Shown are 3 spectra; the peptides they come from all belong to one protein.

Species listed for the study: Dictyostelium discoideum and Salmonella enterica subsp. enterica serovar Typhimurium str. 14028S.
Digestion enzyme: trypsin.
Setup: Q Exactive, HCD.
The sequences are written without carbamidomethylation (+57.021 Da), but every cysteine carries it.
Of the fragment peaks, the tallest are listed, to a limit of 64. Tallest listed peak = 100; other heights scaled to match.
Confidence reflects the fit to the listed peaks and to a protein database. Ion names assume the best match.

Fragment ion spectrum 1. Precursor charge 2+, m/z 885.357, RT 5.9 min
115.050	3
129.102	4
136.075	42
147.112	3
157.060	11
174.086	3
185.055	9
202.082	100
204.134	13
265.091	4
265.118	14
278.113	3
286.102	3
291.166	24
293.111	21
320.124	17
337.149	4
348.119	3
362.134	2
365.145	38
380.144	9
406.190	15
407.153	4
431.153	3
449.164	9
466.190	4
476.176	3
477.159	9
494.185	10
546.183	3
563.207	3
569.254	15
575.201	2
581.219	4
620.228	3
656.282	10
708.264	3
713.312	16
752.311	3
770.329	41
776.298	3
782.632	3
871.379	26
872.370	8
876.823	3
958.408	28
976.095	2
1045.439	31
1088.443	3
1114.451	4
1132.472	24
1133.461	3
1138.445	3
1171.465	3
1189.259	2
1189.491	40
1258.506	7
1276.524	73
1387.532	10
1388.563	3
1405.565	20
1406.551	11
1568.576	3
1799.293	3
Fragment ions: 115.05 GG internal, 129.10 y1-18, 136.08 Y immonium, 147.11 y1, 174.09 a2, 185.06 b2-17, 202.08 b2, 204.13 y2, 265.12 YE-28 internal, 278.11 NY internal, 291.17 y3, 293.11 YE internal, 337.15 a3, 348.12 b3-17, 362.13 YES-18 internal, 365.15 b3, 380.14 YES internal, 406.19 y4, 407.15 NYE internal, 466.19 a4, 476.18 b4-18, 477.16 b4-17, 494.19 b4, 563.21 b5-18, 569.25 y5, 581.22 b5, 620.23 b6-18, 656.28 y6, 713.31 y7, 770.33 y8, 776.30 y16-17^2+, 871.38 y9, 958.41 y10, 1045.44 y11, 1114.45 y12-18, 1132.47 y12, 1189.49 y13, 1258.51 y14-18, 1276.52 y14, 1405.57 y15
Best match: SNYESGSSSTGGSYDSGK
Match confidence: firm, 99%

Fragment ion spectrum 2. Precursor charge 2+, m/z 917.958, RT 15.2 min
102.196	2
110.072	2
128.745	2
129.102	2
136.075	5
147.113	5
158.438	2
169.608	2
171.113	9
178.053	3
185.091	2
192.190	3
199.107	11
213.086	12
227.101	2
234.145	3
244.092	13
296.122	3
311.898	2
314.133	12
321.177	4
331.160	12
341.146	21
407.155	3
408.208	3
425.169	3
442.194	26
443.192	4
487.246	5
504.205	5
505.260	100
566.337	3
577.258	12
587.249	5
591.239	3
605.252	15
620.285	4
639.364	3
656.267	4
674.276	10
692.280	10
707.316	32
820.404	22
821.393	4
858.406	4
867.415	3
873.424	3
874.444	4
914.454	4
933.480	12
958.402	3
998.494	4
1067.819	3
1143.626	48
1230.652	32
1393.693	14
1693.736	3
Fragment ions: 129.10 y1-18, 136.08 Y immonium, 147.11 y1, 171.11 a2, 185.09 SP internal, 199.11 b2, 213.09 PD internal, 234.15 y2, 244.09 DQ internal, 296.12 b3-18, 314.13 b3, 321.18 y3, 341.15 PDQ internal, 407.16 DQY internal, 408.21 y4, 425.17 b4-17, 442.19 b4, 487.25 y5-18, 504.21 PDQY internal, 505.26 y5, 577.26 a5, 587.25 b5-18, 591.24 PDQYS internal, 605.25 b5, 620.29 y6, 674.28 b6-18, 692.28 b6, 707.32 y7, 820.40 y8, 933.48 y9, 998.49 b9-17, 1143.63 y11, 1230.65 y12
Best match: TPDQYSPLLISDPSSSK
Match confidence: firm, 99%

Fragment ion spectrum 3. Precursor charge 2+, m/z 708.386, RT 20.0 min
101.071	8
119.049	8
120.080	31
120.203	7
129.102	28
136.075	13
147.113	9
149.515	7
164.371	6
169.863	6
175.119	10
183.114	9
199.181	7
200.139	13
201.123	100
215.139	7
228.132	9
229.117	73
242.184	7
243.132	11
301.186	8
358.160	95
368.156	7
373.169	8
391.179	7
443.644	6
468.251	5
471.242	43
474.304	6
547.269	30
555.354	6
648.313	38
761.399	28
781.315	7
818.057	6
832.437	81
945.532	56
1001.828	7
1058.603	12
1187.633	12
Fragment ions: 129.10 y1-18, 147.11 y1, 201.12 a2, 215.14 LT internal, 229.12 b2, 243.13 LE internal, 358.16 b3, 373.17 y3-18, 391.18 y3, 471.24 b4, 547.27 y5, 648.31 y6, 761.40 y7, 832.44 y8, 1058.60 y10, 1187.63 y11
Best match: DLELIALTGVEDK
Match confidence: firm, 99%

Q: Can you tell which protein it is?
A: Phospholipid-transporting ATPase (atp9b, Q55E09, Dictyostelium discoideum).

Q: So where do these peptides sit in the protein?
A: TPDQYSPLLISDPSSSK (62-78), SNYESGSSSTGGSYDSGK (607-624), DLELIALTGVEDK (791-803).

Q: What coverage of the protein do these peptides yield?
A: The coverage comes to 48 of 1195 residues, or 4%.